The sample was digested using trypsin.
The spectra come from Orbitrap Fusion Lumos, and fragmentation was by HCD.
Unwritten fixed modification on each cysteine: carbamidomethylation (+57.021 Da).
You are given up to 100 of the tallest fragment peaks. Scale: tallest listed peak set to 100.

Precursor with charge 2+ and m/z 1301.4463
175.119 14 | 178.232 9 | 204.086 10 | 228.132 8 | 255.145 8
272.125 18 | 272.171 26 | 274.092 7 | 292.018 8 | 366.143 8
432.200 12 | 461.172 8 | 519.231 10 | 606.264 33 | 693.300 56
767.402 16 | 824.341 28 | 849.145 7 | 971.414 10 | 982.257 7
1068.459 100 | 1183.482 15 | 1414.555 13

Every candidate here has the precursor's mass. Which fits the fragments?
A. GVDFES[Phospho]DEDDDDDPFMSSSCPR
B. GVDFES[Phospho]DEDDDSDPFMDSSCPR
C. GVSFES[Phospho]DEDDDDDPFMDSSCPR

A, peptide GVDFES[Phospho]DEDDDDDPFMSSSCPR. Matched b and y ions by option: 11 for A, 6 for B and 5 for C.

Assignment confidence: 99%
Explained peaks: [(175.119, "y1"), (255.145, "y2-NH3"), (272.125, "b3"), (272.171, "y2"), (432.200, "y3"), (519.231, "y4"), (606.264, "y5"), (693.300, "y6"), (824.341, "y7"), (971.414, "y8"), (1068.459, "y9"), (1183.482, "y10")]